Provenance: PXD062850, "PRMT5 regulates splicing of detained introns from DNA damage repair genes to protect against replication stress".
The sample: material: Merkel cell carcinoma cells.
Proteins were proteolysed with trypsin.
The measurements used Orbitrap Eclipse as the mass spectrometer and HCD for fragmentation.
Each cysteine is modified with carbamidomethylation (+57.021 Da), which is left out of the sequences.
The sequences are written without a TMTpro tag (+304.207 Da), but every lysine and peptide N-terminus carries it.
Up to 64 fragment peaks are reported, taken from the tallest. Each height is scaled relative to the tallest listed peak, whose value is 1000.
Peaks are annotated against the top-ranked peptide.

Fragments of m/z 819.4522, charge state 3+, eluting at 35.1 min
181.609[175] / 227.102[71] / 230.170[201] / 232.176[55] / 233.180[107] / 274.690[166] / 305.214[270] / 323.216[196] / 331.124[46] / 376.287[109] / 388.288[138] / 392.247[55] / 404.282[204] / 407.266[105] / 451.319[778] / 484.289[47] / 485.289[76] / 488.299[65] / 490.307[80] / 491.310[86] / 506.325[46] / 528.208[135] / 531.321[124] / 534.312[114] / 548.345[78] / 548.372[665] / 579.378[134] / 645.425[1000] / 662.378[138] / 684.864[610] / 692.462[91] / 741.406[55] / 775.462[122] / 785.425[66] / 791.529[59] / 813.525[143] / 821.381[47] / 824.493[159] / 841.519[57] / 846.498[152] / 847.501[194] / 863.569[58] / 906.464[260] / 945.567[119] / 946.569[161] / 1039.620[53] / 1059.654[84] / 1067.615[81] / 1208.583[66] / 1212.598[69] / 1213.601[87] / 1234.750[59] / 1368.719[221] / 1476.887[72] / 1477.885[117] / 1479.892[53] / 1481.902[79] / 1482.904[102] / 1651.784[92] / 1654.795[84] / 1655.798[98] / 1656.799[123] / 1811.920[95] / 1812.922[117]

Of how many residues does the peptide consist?
Number of residues: 16.

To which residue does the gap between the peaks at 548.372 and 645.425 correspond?
The gap comes to 97.053. The residue that fits is proline (P), residue mass 97.053.

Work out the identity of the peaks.
y1 451.319
y2 548.372
y2^2 274.690
y3 645.425
y3^2 323.216
b1 392.247
b2 548.345
b5 841.519
b7 1067.615
b7^2 534.312
b9 1368.719
b9^2 684.864
b10^2 741.406
b13 1811.920
b13^2 906.464
b2-NH3 531.321
b5-NH3 824.493
a5 813.525
a7 1039.620
int PE 227.102
int SQD 331.124
int PEWD 528.208
cleaved tag 305.214
b13 13C 1812.922

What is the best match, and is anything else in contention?
* SRPPVPEWDISQDPPK, probability 99%

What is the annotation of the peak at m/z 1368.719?
Ion: b9. m/z: 1368.719. Corresponds to the first 9 residues (SRPPVPEWD), charge 1+.

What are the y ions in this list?
y1, y2 and y3.

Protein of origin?
Nucleolar protein 6 (NOL6, Q9H6R4), residues 528 to 543.